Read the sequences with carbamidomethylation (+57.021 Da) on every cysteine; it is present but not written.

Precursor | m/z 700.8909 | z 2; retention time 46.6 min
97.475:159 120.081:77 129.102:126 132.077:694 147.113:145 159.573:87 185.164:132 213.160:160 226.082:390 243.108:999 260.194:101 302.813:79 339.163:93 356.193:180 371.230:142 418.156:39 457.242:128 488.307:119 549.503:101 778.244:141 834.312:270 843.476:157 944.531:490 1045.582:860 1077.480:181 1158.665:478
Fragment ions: y(1)+ at 147.113 | y(2)+ at 260.194 | y(4)+ at 488.307 | y(8)+ at 944.531 | y(9)+ at 1045.582 | y(10)+ at 1158.665 | b(2)+ at 243.108 | b(3)+ at 356.193 | b(4)+ at 457.242 | y(1)-H2O+ at 129.102 | y(3)-H2O+ at 371.230 | b(2)-NH3+ at 226.082 | b(3)-NH3+ at 339.163 | int(IV-CO) at 185.164 | int(IV) at 213.160
Leading candidate: NQLTTNQIVELK, 99%
Modifications: none
Mass error: +0.1 ppm
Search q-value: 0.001
Neutral mass: 1399.767 Da
Order not shown by the fragments: N1-Q2, T5-I8, V9-E10

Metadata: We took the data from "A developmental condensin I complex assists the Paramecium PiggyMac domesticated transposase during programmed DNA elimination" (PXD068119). The origin of the sample is Paramecium tetraurelia. Proteins were subjected to digestion with trypsin. Analysis was carried out on timsTOF Pro 2.